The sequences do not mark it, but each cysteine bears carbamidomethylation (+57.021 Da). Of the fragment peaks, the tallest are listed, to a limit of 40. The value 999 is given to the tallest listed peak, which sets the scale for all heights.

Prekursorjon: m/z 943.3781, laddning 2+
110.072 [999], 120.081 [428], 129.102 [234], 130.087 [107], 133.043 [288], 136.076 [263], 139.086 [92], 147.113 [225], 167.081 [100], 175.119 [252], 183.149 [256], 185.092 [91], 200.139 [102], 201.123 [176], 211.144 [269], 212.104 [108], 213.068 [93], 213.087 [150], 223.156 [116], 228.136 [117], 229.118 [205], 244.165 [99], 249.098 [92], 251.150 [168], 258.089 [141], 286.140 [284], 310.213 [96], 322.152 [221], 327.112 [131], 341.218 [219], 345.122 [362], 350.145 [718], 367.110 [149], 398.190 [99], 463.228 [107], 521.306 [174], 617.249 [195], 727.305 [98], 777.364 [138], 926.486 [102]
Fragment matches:
mz,ion
367.110,y3
617.249,y5
258.089,b2
345.122,b3
327.112,b3-H2O
133.043,a1
110.072,immonium H
120.081,immonium F
Match: CPSCFENFVQHICGM (prob. 0.60) or none of these (prob. 0.40)
Precursor neutral mass: 1884.742 Da

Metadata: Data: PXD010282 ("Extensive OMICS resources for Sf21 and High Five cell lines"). The study covers Spodoptera frugiperda and Trichoplusia ni. Sample details: strain: Sf21; material: cells; extract: tryptic peptides, high pH reversed-phase prefractionated; method: MaxQuant Andromeda peak list, HCD FTMS. Digest: trypsin. Processing: isotope clusters collapsed and converted to charge 1; other peaks left as measured.